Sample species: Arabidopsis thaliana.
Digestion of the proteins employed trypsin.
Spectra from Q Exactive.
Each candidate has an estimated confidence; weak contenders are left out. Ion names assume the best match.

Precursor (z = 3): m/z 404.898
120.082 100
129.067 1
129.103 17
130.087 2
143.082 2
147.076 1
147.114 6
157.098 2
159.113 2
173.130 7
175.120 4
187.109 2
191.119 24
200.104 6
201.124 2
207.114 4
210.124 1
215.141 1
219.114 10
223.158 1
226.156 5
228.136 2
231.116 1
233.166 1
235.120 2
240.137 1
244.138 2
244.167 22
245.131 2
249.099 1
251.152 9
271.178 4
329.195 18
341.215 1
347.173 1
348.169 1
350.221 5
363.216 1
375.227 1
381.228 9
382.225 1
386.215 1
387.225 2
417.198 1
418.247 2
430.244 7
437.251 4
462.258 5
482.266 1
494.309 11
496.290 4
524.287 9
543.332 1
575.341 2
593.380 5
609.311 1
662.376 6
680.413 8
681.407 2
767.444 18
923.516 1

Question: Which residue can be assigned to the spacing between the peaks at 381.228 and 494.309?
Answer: A difference of 113.081 is observed; it matches leucine or isoleucine (L/I), residue mass 113.084.

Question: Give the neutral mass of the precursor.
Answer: Mass (neutral) 1211.672 Da, computed as (m/z − 1.00728) × 3.

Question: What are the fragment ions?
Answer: 147.11 y(1) | 244.17 y(2) | 381.23 y(3) | 191.12 y(3)^2 | 494.31 y(4) | 593.38 y(5) | 680.41 y(6) | 767.44 y(7) | 219.11 b(2) | 347.17 b(4) | 129.10 y(1)-18 | 130.09 y(1)-17 | 226.16 y(2)-18 | 363.22 y(3)-18 | 129.07 internal AG | 143.08 internal AA | 157.10 internal GV | 159.11 internal VS-28 | 187.11 internal VS | 200.10 internal AAG | 223.16 internal LH-28 | 228.14 internal AGV | 235.12 internal HP | 251.15 internal LH | 350.22 internal VLH | 387.23 internal SSVL | 437.25 internal SVLH | 120.08 imm(F)

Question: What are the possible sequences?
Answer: FAAGVSSVLHPK
Posterior probability: 99%

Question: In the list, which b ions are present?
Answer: b2 and b4.

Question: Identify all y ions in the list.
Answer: y1, y2, y3, y4, y5, y6 and y7.

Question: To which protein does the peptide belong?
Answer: Coproporphyrinogen-III oxidase 1, chloroplastic (CPX1, Q9LR75), residues 169 to 180 (not unique: other genes encoding it, 1).